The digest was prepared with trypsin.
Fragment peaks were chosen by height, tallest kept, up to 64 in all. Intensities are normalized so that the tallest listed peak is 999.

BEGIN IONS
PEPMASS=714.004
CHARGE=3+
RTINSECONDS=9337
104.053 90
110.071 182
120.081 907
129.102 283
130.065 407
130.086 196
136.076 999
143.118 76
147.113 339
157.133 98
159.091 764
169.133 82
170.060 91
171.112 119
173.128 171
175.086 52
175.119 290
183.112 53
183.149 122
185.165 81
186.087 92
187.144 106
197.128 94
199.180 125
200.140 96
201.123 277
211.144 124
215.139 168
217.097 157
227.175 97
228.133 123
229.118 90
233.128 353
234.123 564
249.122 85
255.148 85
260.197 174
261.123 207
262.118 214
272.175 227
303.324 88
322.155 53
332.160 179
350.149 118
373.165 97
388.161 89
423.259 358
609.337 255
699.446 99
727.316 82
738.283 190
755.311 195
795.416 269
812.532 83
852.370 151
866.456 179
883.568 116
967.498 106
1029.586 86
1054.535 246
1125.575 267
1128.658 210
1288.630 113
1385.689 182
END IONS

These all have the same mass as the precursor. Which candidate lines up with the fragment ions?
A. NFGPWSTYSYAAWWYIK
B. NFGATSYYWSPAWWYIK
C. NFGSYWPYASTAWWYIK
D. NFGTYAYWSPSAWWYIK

Option C. b and y ions matched: 7 for A, 7 for B, 14 for C and 7 for D.

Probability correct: 99%
Peak labels: 120.08: immonium F, 129.10: y1-H2O, 130.09: y1-NH3, 136.08: immonium Y, 147.11: y1, 159.09: immonium W, 233.13: internal-PY-CO, 234.12: a2, 260.20: y2, 261.12: internal-PY, 262.12: b2, 322.16: internal-YW-CO, 332.16: internal-PYA, 350.15: internal-YW, 373.17: internal-WW, 388.16: b4-H2O, 423.26: y3, 609.34: y4, 727.32: a6, 738.28: b6-NH3, 755.31: b6, 795.42: y5, 852.37: b7, 866.46: y6, 967.50: y7, 1054.54: y8, 1125.58: y9, 1288.63: y10, 1385.69: y11